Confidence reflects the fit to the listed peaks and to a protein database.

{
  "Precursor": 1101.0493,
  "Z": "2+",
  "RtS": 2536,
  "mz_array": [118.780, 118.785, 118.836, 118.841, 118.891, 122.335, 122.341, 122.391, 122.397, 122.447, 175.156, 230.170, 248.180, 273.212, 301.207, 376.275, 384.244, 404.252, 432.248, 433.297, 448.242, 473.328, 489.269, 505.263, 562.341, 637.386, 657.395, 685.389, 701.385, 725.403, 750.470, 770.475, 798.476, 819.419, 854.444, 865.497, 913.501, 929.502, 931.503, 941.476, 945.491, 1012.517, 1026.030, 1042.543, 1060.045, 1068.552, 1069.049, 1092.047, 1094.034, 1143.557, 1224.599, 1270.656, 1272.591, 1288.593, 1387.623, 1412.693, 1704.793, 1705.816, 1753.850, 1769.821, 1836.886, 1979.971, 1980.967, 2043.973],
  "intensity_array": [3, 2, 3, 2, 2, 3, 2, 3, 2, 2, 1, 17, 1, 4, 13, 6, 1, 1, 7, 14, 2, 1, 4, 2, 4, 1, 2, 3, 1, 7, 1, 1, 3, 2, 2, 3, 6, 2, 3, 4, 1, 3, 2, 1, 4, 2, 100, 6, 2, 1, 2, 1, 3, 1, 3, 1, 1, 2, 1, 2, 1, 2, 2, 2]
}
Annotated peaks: 376.275 y1, 433.297 y2, 562.341 y3, 725.403 y4, 854.444 y5, 941.476 y6, 1012.517 y7, 1288.593 y9, 301.207 b1, 432.248 b2, 489.269 b3, 685.389 b5, 798.476 b6, 913.501 b7, 1042.543 b8, 1224.599 y9-CH4SO, 1836.886 y15-CH4SO, 1412.693 b12-CH4SO, 1704.793 b14-CH4SO, 273.212 a1, 404.252 a2, 657.395 a5, 770.475 a6, 1069.049 parent-CH4SO 2+, 1092.047 parent-H2O 2+, 230.170 cleaved tag
Match: (tmt)-AMGPVIDEM(ox)ASEYEGK(tmt)
Match probability: 98%
Cleavages seen: 14 of 15; From protein: Thioredoxin (trxA, A0A6P1ZII2); Position in protein: 35-50; Precursor neutral mass: 2200.084 Da

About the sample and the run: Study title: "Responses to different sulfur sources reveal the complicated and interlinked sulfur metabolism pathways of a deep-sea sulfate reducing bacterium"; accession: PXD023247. Source species: Oceanidesulfovibrio marinus. The digesting enzyme was trypsin. The instrument was Q Exactive Plus, and the fragmentation method was HCD.